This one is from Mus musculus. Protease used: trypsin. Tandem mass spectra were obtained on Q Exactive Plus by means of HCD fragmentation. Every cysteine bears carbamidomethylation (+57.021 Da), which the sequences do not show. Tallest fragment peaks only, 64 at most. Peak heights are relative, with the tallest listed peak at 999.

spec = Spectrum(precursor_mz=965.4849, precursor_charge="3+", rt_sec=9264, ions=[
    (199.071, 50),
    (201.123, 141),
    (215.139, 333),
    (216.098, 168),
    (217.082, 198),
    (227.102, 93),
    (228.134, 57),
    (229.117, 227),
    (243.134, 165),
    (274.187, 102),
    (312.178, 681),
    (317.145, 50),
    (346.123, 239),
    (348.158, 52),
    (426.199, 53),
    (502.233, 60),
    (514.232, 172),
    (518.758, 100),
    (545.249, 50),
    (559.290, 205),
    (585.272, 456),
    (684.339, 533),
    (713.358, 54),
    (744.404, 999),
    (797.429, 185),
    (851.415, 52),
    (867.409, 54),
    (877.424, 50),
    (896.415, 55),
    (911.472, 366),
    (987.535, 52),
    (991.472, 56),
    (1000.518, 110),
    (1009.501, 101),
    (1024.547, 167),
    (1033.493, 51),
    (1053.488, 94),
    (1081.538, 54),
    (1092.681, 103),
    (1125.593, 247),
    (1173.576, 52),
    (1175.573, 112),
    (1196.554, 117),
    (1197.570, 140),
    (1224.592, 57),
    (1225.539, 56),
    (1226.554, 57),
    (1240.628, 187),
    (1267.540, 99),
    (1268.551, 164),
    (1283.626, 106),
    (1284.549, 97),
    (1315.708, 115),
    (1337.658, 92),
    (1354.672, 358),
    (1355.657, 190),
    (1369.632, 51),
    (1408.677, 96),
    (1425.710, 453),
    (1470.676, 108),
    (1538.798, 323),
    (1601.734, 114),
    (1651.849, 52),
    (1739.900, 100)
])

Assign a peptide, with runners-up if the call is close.
1. LDTNTSTYLM[+15.9949]SLLANDTLNIVASDHR, probability 90%

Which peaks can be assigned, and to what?
m/z 312.18: y2
m/z 514.23: y4
m/z 585.27: y5
m/z 684.34: y6
m/z 797.43: y7
m/z 911.47: y8
m/z 1024.55: y9
m/z 1125.59: y10
m/z 1240.63: y11
m/z 1354.67: y12
m/z 1425.71: y13
m/z 713.36: y13^2
m/z 1538.80: y14
m/z 1651.85: y15
m/z 1081.54: y19^2
m/z 1175.57: y21^2
m/z 229.12: b2
m/z 545.25: b5
m/z 896.42: b8
m/z 1009.50: b9
m/z 1337.66: y12-NH3
m/z 1408.68: y13-NH3
m/z 426.20: b4-H2O
m/z 991.47: b9-H2O
m/z 1225.54: b11-H2O
m/z 201.12: a2
m/z 199.07: int DT-H2O
m/z 215.14: int TL
m/z 216.10: int TN
m/z 217.08: int DT
m/z 228.13: int LN
m/z 317.15: int TNT
m/z 348.16: int LM[+15.9949]S

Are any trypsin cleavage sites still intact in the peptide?
Zero.